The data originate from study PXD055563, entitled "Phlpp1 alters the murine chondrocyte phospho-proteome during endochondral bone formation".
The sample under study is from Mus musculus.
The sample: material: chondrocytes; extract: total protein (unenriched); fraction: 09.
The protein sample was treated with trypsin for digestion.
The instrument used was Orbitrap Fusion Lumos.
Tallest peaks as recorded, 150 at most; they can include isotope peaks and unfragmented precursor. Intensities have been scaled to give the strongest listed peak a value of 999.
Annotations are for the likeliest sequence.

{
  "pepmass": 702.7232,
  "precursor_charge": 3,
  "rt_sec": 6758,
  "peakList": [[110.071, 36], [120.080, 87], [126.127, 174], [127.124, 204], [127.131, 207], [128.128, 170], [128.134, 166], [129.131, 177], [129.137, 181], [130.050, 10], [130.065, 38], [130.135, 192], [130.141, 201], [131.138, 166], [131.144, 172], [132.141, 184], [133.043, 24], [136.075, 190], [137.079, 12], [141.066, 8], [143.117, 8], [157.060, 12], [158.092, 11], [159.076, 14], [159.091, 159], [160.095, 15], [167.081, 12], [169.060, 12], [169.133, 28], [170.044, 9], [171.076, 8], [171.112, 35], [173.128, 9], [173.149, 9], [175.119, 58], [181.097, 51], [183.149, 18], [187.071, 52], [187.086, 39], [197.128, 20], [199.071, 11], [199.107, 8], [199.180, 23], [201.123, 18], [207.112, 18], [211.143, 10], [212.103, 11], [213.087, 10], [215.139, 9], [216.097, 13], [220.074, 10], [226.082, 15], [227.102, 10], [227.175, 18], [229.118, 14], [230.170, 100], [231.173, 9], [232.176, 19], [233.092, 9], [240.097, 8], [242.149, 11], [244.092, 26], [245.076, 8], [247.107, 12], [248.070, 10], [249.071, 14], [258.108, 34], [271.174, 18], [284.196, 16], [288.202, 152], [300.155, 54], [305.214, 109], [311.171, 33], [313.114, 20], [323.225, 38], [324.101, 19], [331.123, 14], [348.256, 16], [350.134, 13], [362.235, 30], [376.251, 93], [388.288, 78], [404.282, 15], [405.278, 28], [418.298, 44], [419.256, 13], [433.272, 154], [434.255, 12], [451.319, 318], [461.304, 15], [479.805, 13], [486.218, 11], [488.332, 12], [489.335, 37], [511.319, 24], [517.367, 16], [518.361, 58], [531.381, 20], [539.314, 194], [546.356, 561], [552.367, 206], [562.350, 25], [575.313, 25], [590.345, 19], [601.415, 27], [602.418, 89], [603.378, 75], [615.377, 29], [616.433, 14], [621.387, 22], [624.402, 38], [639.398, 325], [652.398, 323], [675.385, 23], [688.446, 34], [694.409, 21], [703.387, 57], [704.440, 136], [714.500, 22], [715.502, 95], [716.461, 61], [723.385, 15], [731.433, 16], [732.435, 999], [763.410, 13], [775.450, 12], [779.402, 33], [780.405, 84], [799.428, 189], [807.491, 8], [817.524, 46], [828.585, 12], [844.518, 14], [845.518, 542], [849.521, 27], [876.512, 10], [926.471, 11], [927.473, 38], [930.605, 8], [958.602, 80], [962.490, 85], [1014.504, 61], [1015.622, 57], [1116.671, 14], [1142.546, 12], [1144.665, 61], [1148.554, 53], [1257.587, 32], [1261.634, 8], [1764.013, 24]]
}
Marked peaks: 126.127 [tag reporter]; 127.124 [tag reporter]; 127.131 [tag reporter]; 128.128 [tag reporter]; 128.134 [tag reporter]; 129.131 [tag reporter]; 129.137 [tag reporter]; 130.135 [tag reporter]; 130.141 [tag reporter]; 131.138 [tag reporter]; 131.144 [tag reporter]; 132.141 [tag reporter]; 133.043 [imm C(cam)]; 136.075 [imm Y]; 137.079 [imm Y isotope]; 143.117 [int(LG-CO)]; 159.076 [int(GE-CO)]; 159.091 [imm W]; 160.095 [imm W isotope]; 169.060 [int(GE-H2O)]; 171.112 [int(LG)]; 187.071 [int(GE)]; 199.180 [int(IL-CO)]; 220.074 [int(C[+57.0215]S-CO)]; 227.175 [int(IL)]; 248.070 [int(C[+57.0215]S)]; 284.196 [int(ILG)]; 300.155 [int(LGE)]; 305.214 [cleaved tag]; 324.101 [int(YC[+57.0215])]; 350.134 [int(GEY)]; 362.235 [b1]; 405.278 [a2]; 433.272 [b2]; 451.319 [y1]; 518.361 [a3]; 546.356 [b3]; 552.367 [y2]; 621.387 [y3-H2O]; 639.398 [y3]; 704.440 [a4]; 732.435 [b4]; 799.428 [y4]; 817.524 [a5]; 845.518 [b5]; 930.605 [a6]; 958.602 [b6]; 962.490 [y5]; 1015.622 [b7]; 1116.671 [a8]; 1144.665 [b8]; 1148.554 [y7]; 1261.634 [y8]
Possible peptides: {"[+304.2071]-GALWILGEYC[+57.0215]STK[+304.2071]": 0.99}
Mods: a TMTpro tag on the N-terminus, carbamidomethylation on C10 and a TMTpro tag on K13; Molecular formula: C84[13C]14H154N18[15N]4O26S; Calculated mass: 2105.1476 Da; Precursor mass error: +0.1 ppm; Backbone bonds with an ion: 12 of 12; Protein: Coatomer subunit beta (Copb1, Q9JIF7); Location: 457-469; Precursor neutral mass: 2105.148 Da; Order not shown by the fragments: none
Probably mixed in: [+304.2071]-AYLPVNESFGFTADLR [z=3] - 175.119 [y1]; 288.202 [y2]; 539.314 [b2]; 575.313 [y5]; 652.398 [b3]; 779.402 [y7]; 926.471 [y8]; 1142.546 [y10]